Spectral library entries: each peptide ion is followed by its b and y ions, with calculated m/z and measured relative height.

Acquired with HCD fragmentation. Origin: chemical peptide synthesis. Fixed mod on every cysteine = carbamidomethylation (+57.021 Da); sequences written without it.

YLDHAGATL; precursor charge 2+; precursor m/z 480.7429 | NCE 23
132.102  789 = y1
233.150  509 = y2
277.155  160 = b2
304.187  20 = y3
364.672  40 = b7^2
415.196  310 = b8^2
432.245  20 = y5
529.241  50 = b4
569.304  30 = y6
600.278  100 = b5
657.299  100 = b6
684.331  509 = y7
728.336  859 = b7
797.415  170 = y8
829.384  999 = b8

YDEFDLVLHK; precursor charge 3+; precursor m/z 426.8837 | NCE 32
147.113  180 = y1
199.132  30 = y3^2
248.666  60 = y4^2
279.098  450 = b2
284.172  999 = y2
305.208  70 = y5^2
362.721  60 = y6^2
397.256  819 = y3
408.140  290 = b3
436.255  90 = y7^2
496.324  609 = y4
555.209  50 = b4
558.290  40 = y9^2
609.408  340 = y5
670.235  110 = b5
724.435  440 = y6
871.504  270 = y7

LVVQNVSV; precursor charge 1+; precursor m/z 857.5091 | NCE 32
205.118  158 = y2
213.160  999 = b2
312.228  292 = b3
440.287  244 = b4
546.288  110 = y5
554.330  634 = b5
653.398  500 = b6

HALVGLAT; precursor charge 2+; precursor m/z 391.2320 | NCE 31
120.066  949 = y1
191.103  230 = y2
209.103  679 = b2
322.187  310 = b3
421.256  210 = b4
478.277  999 = b5
573.361  90 = y6
591.361  549 = b6
662.398  80 = b7

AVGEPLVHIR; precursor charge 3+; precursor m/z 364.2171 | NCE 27
171.113  140 = b2
175.119  60 = y1
213.135  30 = y3^2
262.669  30 = y4^2
288.203  50 = y2
319.211  40 = y5^2
367.737  999 = y6^2
425.262  240 = y3
460.769  40 = y8^2
524.330  410 = y4
637.414  200 = y5
734.467  450 = y6

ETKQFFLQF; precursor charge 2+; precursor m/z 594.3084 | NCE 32
166.086  999 = y1
294.145  511 = y2
359.193  58 = b3
391.198  58 = b6^2
407.229  81 = y3
487.251  163 = b4
634.320  256 = b5
781.388  418 = b6
894.472  290 = b7
957.519  93 = y7
1022.531  58 = b8

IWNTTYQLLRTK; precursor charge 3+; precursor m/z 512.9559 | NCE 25
248.160  10 = y2
300.171  150 = b2
404.262  20 = y3
414.214  10 = b3
461.279  20 = y7^2
511.803  40 = y8^2
517.346  40 = y4
562.327  100 = y9^2
619.349  999 = y10^2
630.430  50 = y5
712.388  689 = y11^2
758.488  40 = y6
921.552  20 = y7
1022.599  20 = y8

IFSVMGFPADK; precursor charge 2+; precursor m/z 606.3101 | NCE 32
147.113  30 = y1
261.160  430 = b2
262.140  90 = y2
289.153  10 = y5^2
333.177  30 = y3
348.192  160 = b3
383.184  10 = y7^2
430.230  999 = y4
476.234  30 = y9^2
577.298  90 = y5
578.301  20 = b5
634.320  390 = y6
635.322  50 = b6
765.360  539 = y7
864.428  190 = y8
951.460  829 = y9
1098.529  170 = y10

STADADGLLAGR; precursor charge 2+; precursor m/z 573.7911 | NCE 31
175.119  60 = y1
189.087  450 = b2
232.140  190 = y2
260.124  40 = b3
303.178  320 = y3
375.151  140 = b4
416.262  410 = y4
446.188  40 = b5
529.346  110 = y5
561.215  30 = b6
586.367  889 = y6
618.237  10 = b7
701.394  819 = y7
731.321  10 = b8
772.431  679 = y8
887.458  909 = y9
958.495  999 = y10
1059.543  10 = y11